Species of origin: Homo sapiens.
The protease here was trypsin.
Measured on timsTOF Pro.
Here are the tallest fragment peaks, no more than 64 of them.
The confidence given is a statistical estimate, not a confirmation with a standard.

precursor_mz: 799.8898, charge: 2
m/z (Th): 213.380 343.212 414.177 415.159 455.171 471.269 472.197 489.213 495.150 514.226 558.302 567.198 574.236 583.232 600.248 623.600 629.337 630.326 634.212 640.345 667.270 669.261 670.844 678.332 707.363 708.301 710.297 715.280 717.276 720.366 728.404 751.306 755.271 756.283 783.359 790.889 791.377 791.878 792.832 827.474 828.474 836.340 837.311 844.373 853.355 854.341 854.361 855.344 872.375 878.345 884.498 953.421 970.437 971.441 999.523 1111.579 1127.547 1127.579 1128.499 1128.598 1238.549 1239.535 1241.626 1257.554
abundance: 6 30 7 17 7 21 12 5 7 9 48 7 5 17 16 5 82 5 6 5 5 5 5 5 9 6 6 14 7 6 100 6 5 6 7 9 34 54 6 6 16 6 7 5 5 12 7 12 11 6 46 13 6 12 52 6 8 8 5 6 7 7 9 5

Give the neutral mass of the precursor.
1597.765 Da, from (m/z − 1.00728) × 2.

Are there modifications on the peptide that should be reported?
None.

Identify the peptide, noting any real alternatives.
WGNNQDGVVASQPAR, probability 99%

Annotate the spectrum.
y3 343.212
NQDG internal 415.159
b4-NH3 455.171
y4 471.269
b4 472.197
y5 558.302
b5-NH3 583.232
b5 600.248
y6 629.337
y13^2 678.332
b6 715.280
y7 728.404
b7-NH3 755.271
prec-H2O^2 790.889
prec-NH3^2 791.377
prec-NH3^2 isotope 791.878
y8 827.474
b8-H2O 853.355
b8-NH3 854.341
b8-NH3 isotope 855.344
y9 884.498
b9-NH3 953.421
b9 970.437
y10 999.523
y11 1127.579
b11 1128.499
b12-H2O 1238.549
b12-NH3 1239.535
y12 1241.626

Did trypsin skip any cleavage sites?
None were missed.

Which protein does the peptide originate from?
Synaptosomal-associated protein 25 (SNAP25, P60880), residues 105 to 119.